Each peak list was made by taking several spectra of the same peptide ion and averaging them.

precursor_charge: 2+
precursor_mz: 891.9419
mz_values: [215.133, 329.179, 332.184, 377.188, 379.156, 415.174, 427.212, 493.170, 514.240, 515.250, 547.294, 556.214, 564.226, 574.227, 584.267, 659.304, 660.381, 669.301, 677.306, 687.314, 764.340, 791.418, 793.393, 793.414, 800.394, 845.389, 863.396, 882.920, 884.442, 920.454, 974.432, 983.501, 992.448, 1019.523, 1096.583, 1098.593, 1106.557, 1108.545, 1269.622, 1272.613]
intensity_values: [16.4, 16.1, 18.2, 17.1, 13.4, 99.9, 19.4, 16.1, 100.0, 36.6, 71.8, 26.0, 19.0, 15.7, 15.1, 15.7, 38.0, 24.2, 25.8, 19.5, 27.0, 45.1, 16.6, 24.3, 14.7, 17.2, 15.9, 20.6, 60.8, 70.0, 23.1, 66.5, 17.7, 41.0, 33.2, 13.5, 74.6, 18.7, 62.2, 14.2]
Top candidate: DALDVYSVEMIGLAMR - 0.99
Mods: none; Explained intensity: 63%; Order not fixed by the main ion series: D1-D4, G12-L13, A14-R16
Fragment assignments:
m/z 377.188: y3
m/z 415.174: b4
m/z 514.240: b5
m/z 515.250: b5 isotope
m/z 547.294: y5
m/z 659.304: b6-18
m/z 660.381: y6
m/z 677.306: b6
m/z 764.340: b7
m/z 791.418: y7
m/z 845.389: b8-18
m/z 863.396: b8
m/z 882.920: parent-18^2
m/z 920.454: y8
m/z 974.432: b9-18
m/z 992.448: b9
m/z 1019.523: y9
m/z 1106.557: y10
m/z 1269.622: y11

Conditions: The analysed material came from Zea mays. Which fragmentation method? CID.